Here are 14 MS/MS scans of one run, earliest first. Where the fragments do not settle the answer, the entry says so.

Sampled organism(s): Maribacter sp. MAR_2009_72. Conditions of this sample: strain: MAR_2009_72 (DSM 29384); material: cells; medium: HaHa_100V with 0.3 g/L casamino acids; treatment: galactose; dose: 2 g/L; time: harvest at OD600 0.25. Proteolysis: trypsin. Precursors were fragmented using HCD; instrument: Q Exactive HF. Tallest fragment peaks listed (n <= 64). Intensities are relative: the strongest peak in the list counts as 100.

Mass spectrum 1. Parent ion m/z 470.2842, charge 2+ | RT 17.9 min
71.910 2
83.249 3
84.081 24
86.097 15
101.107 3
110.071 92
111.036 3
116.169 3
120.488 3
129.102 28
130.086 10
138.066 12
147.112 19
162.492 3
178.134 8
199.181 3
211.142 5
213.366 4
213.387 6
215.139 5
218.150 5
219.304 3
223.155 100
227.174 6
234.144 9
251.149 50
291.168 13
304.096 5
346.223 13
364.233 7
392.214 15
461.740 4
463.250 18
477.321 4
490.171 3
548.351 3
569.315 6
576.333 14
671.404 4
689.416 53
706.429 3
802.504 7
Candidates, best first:
1. HIIIATGSK: 0.99
Chemical formula: C42H74N12O12 | Error: -1.1 ppm | Precursor neutral mass: 938.554 Da
Ion assignments:
immonium K-NH3 84.081
immonium L/I 86.097
immonium K 101.107
immonium H 110.071
y1-H2O 129.102
y1-NH3 130.086
y1 147.112
int. II-CO 199.181
a2 223.155
int. II 227.174
y2 234.144
b2 251.149
y3 291.168
b3-H2O 346.223
b3 364.233
y4 392.214
y5 463.250
b4 477.321
b5 548.351
y6 576.333
y7-H2O 671.404
y7 689.416
b7 706.429
y8 802.504

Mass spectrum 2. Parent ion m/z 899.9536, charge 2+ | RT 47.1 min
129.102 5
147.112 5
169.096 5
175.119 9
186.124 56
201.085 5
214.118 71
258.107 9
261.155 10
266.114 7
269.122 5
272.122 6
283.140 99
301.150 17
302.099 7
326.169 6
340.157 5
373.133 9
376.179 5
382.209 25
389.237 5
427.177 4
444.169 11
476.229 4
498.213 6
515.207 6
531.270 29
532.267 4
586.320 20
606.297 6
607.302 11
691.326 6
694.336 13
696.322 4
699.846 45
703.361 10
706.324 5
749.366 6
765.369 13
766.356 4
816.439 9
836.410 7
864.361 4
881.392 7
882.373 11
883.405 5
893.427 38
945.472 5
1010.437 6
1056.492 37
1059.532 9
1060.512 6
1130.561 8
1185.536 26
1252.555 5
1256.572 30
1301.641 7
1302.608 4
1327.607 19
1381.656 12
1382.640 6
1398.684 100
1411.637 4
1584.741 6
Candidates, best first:
1. NVSVPGNANELNAELEK with an M+1 precursor: 0.99
Chemical formula: C75H124N22O29 | Precursor neutral mass: 1797.893 Da (M+1 peak)
Ion assignments:
y1-H2O 129.102
y1 147.112
a2 186.124
int. AE 201.085
b2 214.118
int. PGN 269.122
b3-H2O 283.140
b3 301.150
b4-H2O 382.209
y3 389.237
y13-NH3^2+ 691.326
y13^2+ 699.846
y6 703.361
y7 816.439
y8 945.472
y9 1059.532
y10 1130.561
y12 1301.641
y13-NH3 1381.656
y13 1398.684

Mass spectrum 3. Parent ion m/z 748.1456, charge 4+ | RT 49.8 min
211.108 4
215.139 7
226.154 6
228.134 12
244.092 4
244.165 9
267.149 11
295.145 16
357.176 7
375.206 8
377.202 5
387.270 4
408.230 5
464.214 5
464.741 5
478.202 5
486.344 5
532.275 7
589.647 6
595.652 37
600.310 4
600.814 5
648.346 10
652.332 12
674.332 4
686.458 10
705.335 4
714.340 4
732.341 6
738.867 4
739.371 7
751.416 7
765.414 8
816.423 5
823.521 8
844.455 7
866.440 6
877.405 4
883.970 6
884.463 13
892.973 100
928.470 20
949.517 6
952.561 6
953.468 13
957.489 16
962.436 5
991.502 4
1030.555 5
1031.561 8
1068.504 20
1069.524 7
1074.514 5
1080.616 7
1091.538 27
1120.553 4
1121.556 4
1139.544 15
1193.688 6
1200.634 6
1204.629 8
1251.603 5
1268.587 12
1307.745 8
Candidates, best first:
1. LTN[Deamidated]GKEVNAYIPGEGHNLQEHSIVLVR with an M+1 precursor: 0.80
2. LTNGKEVN[Deamidated]AYIPGEGHNLQEHSIVLVR with an M+1 precursor: 0.10
Precursor neutral mass: 2988.553 Da (M+1 peak)
Ion assignments (best match):
b2 215.139
int. NL 228.134
int. GEG 244.092
y3 387.270
b9^2+ 464.741
int. PGEGH 478.202
y4 486.344
y16^3+ 595.652
y6 686.458
y13^2+ 751.416
y7 823.521
y15^2+ 844.455
y16-H2O^2+ 883.970
y16-NH3^2+ 884.463
y16^2+ 892.973
b9 928.470
y17^2+ 949.517
y8 952.561
b10-NH3 1074.514
y9 1080.616
b10 1091.538
y10 1193.688
b11 1204.629
y11 1307.745

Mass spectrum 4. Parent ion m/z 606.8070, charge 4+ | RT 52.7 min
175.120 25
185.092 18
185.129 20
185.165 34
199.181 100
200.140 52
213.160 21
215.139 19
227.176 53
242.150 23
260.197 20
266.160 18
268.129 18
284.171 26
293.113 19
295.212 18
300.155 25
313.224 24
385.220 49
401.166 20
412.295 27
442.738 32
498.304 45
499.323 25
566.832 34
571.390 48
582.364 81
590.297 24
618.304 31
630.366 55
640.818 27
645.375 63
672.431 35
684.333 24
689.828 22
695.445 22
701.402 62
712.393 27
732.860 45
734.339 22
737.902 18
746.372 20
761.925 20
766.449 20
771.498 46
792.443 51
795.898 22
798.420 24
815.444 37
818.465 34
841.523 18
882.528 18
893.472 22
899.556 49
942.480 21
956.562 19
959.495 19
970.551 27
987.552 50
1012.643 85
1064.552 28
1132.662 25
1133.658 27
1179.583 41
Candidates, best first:
1. KGILSMANSGPSTN[Deamidated]GSQFFITHK with an M+1 precursor: 0.90
Chemical formula: C106H167N29O34S | Precursor neutral mass: 2423.199 Da (M+1 peak)
Ion assignments:
y2-H2O 266.160
y2 284.171
y3 385.220
int. PSTN[Deamidated] 401.166
b4 412.295
b9-H2O^2+ 442.738
y4 498.304
b5 499.323
y10^2+ 590.297
b6 630.366
y11^2+ 640.818
y5 645.375
y12^2+ 684.333
b7 701.402
y13^2+ 732.860
y6 792.443
b8-NH3 798.420
b8 815.444
b10-NH3 942.480
b10 959.495
y9 1064.552
y10 1179.583

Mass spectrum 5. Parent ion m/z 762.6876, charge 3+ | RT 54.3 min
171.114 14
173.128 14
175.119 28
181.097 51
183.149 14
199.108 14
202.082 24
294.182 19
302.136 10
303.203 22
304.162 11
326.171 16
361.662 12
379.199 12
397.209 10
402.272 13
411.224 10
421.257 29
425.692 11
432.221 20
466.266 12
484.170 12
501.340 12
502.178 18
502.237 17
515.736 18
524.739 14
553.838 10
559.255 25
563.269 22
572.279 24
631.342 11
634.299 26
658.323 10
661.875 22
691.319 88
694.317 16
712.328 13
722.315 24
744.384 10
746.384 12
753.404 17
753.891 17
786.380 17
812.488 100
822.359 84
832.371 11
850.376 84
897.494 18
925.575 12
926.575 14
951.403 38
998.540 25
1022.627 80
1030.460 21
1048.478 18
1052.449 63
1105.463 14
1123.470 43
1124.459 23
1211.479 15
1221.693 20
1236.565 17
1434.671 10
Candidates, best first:
1. M[Oxidation]PSAVGYQPTLATEMGAMQER with an M+2 precursor: 0.98
Chemical formula: C95H154N26O33S3 | Precursor neutral mass: 2285.041 Da (M+2 peak)
Ion assignments:
int. AV 171.114
y1 175.119
b2-CH4SO 181.097
int. PT 199.108
int. ATE 302.136
y2 304.162
y3 432.221
b5 502.237
b6 559.255
y5 634.299
b7-CH4SO 658.323
y6 691.319
b7 722.315
b8-CH4SO 786.380
y7 822.359
b8-H2O 832.371
b8 850.376
y8 951.403
b10-H2O 1030.460
b10 1048.478
y9 1052.449
y11 1236.565
y13 1434.671

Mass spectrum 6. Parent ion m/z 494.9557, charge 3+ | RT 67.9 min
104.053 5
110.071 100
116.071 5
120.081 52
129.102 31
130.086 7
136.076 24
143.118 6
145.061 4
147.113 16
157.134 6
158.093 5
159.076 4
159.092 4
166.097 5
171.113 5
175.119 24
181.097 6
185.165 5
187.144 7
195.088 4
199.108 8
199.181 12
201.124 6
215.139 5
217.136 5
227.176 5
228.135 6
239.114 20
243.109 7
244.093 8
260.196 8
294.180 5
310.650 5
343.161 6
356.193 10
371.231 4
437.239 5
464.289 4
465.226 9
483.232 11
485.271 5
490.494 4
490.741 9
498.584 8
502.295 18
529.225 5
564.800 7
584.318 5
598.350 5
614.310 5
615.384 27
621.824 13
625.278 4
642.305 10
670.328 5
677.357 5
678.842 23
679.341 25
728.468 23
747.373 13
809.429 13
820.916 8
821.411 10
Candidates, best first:
1. INEVN[Deamidated]AILLNQLK: 0.75
2. IN[Deamidated]EVNAILLNQLK: 0.15
These differ only in where the modification sits.
Precursor neutral mass: 1481.845 Da
Ion assignments (best match):
y1-H2O 129.102
y1-NH3 130.086
y1 147.113
b2 228.135
y2 260.196
y3-NH3 371.231
y4-NH3 485.271
y4 502.295
y5-NH3 598.350
a6 614.310
y5 615.384
b6-NH3 625.278
b6 642.305
y6 728.468

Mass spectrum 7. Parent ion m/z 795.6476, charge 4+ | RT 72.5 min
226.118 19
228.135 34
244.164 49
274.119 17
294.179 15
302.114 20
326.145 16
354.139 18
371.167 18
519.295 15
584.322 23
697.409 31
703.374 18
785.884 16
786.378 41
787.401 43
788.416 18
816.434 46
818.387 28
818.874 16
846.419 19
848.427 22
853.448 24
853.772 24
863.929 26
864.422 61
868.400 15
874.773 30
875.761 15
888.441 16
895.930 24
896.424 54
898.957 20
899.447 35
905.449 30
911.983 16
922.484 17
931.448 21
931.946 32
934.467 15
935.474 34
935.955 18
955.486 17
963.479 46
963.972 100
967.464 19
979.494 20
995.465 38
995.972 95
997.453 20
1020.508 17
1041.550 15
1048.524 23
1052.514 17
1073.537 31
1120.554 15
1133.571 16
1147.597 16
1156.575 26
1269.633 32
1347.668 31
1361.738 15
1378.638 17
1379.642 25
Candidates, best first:
1. KPLNMILDDGGDLTNM[Oxidation]VLDKYPEMAAGIK with an M+1 precursor: 0.55
2. KPLNMILDDGGDLTN[Deamidated]M[Oxidation]VLDKYPEMAAGIK: 0.10
The extra dalton could be deamidation or an isotope peak.
Precursor neutral mass: 3178.561 Da (M+1 peak)
Ion assignments (best match):
b5 584.322
b6 697.409
y8 816.434
y15^2+ 848.427
y16^2+ 898.957
y17^2+ 955.486
y9 979.494
b12 1269.633

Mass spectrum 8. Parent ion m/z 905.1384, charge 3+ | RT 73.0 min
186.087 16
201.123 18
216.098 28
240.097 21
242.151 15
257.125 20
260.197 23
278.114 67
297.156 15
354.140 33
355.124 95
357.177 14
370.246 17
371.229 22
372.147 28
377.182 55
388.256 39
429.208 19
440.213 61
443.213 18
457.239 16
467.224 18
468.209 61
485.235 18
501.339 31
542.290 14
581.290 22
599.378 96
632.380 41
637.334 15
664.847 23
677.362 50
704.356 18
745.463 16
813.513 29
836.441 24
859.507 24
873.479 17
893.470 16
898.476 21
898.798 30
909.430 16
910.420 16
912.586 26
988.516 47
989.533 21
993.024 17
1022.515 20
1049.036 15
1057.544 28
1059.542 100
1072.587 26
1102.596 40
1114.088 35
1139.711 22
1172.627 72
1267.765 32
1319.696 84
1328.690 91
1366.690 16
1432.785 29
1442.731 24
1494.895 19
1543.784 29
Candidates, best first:
1. QGADILEEALKTNPENENIMIQLK with an M+2 precursor: 0.99
Chemical formula: C116H195N31O41S | Precursor neutral mass: 2712.393 Da (M+2 peak)
Ion assignments:
b2 186.087
int. TN 216.098
b3-NH3 240.097
int. IQ 242.151
b3 257.125
y2 260.197
b4-H2O 354.140
b4-NH3 355.124
int. ENI 357.177
y3-H2O 370.246
y3-NH3 371.229
y3 388.256
int. LEEA 443.213
a5 457.239
b5-H2O 467.224
b5-NH3 468.209
b5 485.235
y4 501.339
b6-NH3 581.290
y5 632.380
y11^2+ 664.847
y6 745.463
y14^2+ 836.441
y7 859.507
prec-NH3^3+ 898.798
b9-H2O 909.430
b9-NH3 910.420
y17^2+ 993.024
b10-H2O 1022.515
y18-NH3^2+ 1049.036
y18^2+ 1057.544
y9 1102.596
y19^2+ 1114.088
y11 1328.690
b13-NH3 1366.690
y12 1442.731
y13 1543.784

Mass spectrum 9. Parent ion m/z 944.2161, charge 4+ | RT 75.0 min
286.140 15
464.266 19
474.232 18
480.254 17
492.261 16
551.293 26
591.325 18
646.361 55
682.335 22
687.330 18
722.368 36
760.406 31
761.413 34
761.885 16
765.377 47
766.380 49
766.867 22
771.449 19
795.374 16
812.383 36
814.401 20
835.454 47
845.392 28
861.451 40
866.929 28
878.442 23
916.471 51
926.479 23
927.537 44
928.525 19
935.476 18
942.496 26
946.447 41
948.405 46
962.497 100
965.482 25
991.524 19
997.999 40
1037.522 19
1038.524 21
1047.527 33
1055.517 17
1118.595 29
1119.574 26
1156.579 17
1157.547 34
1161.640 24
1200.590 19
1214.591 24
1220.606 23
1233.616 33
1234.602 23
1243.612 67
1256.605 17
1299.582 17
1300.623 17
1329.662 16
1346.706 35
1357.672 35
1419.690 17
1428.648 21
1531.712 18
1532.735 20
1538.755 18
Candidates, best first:
1. MKFFIDTANLDEIKEAQDM[Oxidation]GILDGVTTNPSLMAK with an M+1 precursor: 0.90
Chemical formula: C164H266N40O55S3 | Precursor neutral mass: 3772.835 Da (M+1 peak)
Ion assignments:
int. LDG 286.140
y11-NH3^2+ 551.293
y6 646.361
y7 760.406
y7 iso1 761.413
b6-NH3 765.377
b6-NH3 iso1 766.380
y8 861.451
y9 962.497
b17^2+ 997.999
b18^2+ 1055.517
y11 1118.595
b20^2+ 1157.547
y33^3+ 1214.591
y12 1233.616
y13-NH3 1329.662
y13 1346.706
b13 1538.755

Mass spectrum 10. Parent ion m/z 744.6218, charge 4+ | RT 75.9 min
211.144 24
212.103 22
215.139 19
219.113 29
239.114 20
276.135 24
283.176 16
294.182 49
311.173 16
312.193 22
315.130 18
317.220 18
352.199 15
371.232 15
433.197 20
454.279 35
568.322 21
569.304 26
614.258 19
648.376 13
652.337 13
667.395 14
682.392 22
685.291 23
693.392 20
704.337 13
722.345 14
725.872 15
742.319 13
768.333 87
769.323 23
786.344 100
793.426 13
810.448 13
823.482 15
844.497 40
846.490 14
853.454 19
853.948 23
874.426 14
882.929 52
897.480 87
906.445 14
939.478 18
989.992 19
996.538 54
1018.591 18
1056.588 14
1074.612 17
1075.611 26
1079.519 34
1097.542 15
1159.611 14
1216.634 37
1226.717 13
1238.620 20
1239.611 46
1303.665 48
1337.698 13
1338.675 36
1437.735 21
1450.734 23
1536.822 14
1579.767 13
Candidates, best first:
1. THLM[Oxidation]DATPLTLGQEFSGYVSQLDHGLK with an M+1 precursor: 0.99
Chemical formula: C131H204N34O43S | Precursor neutral mass: 2974.458 Da (M+1 peak)
Ion assignments:
int. PL 211.144
int. LT 215.139
b2 239.114
int. TPL-H2O 294.182
int. TPL 312.193
int. GQE 315.130
y3 317.220
b3 352.199
b8-H2O^2+ 433.197
y4 454.279
y5 569.304
b5 614.258
y12^2+ 652.337
y6 682.392
b6 685.291
b7-CH4SO 722.345
y13^2+ 725.872
b7-H2O 768.333
b7 786.344
y7-NH3 793.426
y7 810.448
y16-NH3^2+ 874.426
y16^2+ 882.929
y8 897.480
y17^2+ 939.478
y18^2+ 989.992
y9 996.538
b10-H2O 1079.519
b10 1097.542
y10 1159.611
y11 1216.634
y23^2+ 1238.620
y12 1303.665
y13 1450.734
y14 1579.767

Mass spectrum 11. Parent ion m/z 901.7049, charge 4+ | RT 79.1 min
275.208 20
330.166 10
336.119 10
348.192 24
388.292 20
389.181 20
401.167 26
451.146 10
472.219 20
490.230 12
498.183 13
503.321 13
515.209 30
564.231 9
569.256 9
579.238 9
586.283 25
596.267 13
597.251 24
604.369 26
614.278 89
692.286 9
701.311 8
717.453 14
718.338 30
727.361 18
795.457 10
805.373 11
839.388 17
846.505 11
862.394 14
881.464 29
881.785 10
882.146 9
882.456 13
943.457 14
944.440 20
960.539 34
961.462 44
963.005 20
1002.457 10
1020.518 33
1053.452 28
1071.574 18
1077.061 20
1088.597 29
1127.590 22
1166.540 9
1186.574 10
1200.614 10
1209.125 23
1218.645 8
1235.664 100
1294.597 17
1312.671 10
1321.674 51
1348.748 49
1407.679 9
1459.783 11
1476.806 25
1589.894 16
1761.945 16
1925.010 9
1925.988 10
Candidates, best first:
1. SFLPTSDNVPQYTLDYGDLQIFQNEITDIKK with an M+1 precursor: 0.99
Chemical formula: C163H248N38O54 | Precursor neutral mass: 3602.790 Da (M+1 peak)
Ion assignments:
y2 275.208
int. TLD 330.166
int. DYG 336.119
b3 348.192
y3 388.292
int. PQY 389.181
int. PTSD 401.167
int. DYGD 451.146
int. PQYT 490.230
y4 503.321
int. PTSDN 515.209
y5 604.369
int. PTSDNV 614.278
y6 717.453
int. PQYTLD 718.338
y13^2+ 795.457
y7 846.505
b8 862.394
y15^2+ 881.464
b9-H2O 943.457
b9-NH3 944.440
y8 960.539
b9 961.462
y16^2+ 963.005
y17^2+ 1020.518
y9-NH3 1071.574
y18^2+ 1077.061
y9 1088.597
y19^2+ 1127.590
b11 1186.574
y20-NH3^2+ 1200.614
y20^2+ 1209.125
y10-NH3 1218.645
y10 1235.664
y22-H2O^2+ 1312.671
y22^2+ 1321.674
y11 1348.748
y12-NH3 1459.783
y12 1476.806
y13 1589.894
y15 1761.945
y16 1925.010

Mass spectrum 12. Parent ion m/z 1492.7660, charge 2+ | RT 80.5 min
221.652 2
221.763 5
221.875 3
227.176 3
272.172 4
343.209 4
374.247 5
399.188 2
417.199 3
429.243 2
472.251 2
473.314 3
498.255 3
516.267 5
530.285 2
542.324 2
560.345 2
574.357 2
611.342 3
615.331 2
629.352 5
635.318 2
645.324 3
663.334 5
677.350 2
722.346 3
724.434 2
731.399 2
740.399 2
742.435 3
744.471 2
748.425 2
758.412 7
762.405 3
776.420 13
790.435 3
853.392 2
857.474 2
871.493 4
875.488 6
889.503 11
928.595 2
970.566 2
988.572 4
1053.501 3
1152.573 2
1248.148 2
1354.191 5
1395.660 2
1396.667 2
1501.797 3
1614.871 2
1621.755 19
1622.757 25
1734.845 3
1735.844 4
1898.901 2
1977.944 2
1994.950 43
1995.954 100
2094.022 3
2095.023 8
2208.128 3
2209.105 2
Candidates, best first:
1. ILFVSSELVPYLPENEVSLMSYEAPR with an M+2 precursor: 0.99
Chemical formula: C137H212N30O42S | Precursor neutral mass: 2983.517 Da (M+2 peak)
Ion assignments:
b2 227.176
y2 272.172
y3 343.209
b3 374.247
int. SSEL 417.199
y4 472.251
b4 473.314
b5 560.345
y5 635.318
y6 722.346
a7 748.425
b7-H2O 758.412
b7 776.420
y7 853.392
b8-H2O 871.493
b8 889.503
b9-H2O 970.566
b9 988.572
y9 1053.501
y10 1152.573
y12 1395.660
y12 iso1 1396.667
y14 1621.755
y14 iso1 1622.757
y15 1734.845
y15 iso1 1735.844
y17-NH3 1977.944
y17 1994.950
y17 iso1 1995.954
y18 2094.022
y18 iso1 2095.023

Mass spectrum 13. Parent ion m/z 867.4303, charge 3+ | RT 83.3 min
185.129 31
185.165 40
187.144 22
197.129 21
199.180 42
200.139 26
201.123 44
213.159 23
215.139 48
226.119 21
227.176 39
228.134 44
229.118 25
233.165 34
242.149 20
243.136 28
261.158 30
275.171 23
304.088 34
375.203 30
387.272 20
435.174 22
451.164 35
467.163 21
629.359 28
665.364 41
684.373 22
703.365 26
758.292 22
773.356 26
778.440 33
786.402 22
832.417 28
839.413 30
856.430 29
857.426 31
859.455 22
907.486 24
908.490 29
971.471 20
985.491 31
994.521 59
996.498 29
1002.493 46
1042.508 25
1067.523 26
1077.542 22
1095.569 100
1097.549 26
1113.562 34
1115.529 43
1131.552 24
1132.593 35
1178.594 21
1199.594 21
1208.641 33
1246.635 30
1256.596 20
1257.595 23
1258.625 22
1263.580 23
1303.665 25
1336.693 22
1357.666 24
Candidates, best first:
1. MVHN[Deamidated]GIEYGLM[Oxidation]QLTSEIYDVLR with an M+2 precursor: 0.85
Chemical formula: C114H180N28O37S2 | Precursor neutral mass: 2599.269 Da (M+2 peak)
Ion assignments:
y4-NH3^2+ 243.136
y3 387.272
y5 665.364
y6 778.440
y7 907.486
y7 iso1 908.490
y8 994.521
y9-H2O 1077.542
y9 1095.569
b10 1115.529
y10 1208.641
y11 1336.693

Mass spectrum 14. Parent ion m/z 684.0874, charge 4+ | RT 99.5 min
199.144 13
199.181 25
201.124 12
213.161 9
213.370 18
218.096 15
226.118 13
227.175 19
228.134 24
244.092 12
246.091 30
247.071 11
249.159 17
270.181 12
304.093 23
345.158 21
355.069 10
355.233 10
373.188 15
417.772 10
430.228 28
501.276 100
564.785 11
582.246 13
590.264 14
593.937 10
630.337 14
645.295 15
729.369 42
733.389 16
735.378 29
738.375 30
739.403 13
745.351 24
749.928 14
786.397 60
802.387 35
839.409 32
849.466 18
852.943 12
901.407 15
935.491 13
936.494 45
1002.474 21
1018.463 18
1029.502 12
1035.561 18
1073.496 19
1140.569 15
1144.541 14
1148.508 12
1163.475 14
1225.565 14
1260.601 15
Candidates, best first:
1. NMVTGAAQM[Oxidation]DGAILVVAATDGPMPQTR with an M+2 precursor: 0.85
Chemical formula: C113H191N33O39S3 | Precursor neutral mass: 2732.320 Da (M+2 peak)
Ion assignments:
a2 218.096
int. DGA 244.092
b2 246.091
int. VVA 270.181
b3 345.158
int. GAIL 355.233
y4 501.276
b7 645.295
y6 729.369
y7 786.397
y8 901.407
y9 1002.474
y10 1073.496
y11 1144.541
b12 1163.475